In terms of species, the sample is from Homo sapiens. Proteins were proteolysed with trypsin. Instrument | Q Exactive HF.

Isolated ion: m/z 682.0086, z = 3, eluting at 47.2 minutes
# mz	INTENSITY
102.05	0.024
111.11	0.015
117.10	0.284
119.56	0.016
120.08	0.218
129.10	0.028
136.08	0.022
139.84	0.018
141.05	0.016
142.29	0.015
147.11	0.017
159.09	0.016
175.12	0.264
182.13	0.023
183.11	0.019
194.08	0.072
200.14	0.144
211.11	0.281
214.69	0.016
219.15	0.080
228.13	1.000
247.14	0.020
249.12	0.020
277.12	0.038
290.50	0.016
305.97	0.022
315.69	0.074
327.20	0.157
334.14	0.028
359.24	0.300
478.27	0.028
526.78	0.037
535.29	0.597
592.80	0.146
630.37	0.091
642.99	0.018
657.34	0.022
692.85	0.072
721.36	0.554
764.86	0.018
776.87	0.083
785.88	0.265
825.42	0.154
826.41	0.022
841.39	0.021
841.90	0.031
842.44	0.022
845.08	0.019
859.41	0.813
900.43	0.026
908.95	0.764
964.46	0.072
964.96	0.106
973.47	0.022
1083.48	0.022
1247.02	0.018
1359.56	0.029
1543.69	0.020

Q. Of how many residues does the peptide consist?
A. It contains 18 residues.

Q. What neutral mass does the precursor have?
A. Neutral mass: 2043.004 Da; formula: (m/z − 1.00728) × 3.

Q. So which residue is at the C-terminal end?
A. Arginine, i.e. R.

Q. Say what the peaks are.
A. 228.13 b(2), 859.41 y(15)++, 908.95 y(16)++, 535.29 y(9)++, 721.36 y(13)++, 359.24 y(3), 211.11 b(2)-NH3, 785.88 b(14)++, 175.12 y(1), 120.08 imm F, 327.20 b(3), 825.42 y(7)-NH3, 592.80 y(10)++, 200.14 a(2), 964.96 y(17)-NH3++ isotope, 630.37 y(5), 776.87 b(14)-H2O++, 219.15 int(VF-CO), 315.69 y(5)++, 692.85 y(12)++, 964.46 y(17)-NH3++, 277.12 int(FE), 526.78 y(9)-NH3++, 478.27 y(8)++, 334.14 int(FEG), 900.43 y(16)-NH3++, 102.05 imm E, 249.12 int(FE-CO), 247.14 int(VF)

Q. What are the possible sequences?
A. VQVFEGAEDNLPDRDALR (high)

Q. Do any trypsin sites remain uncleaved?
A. The count is 1, after R14.

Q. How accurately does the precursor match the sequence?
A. Theoretical m/z = 682.0080, thus error = +0.9 ppm.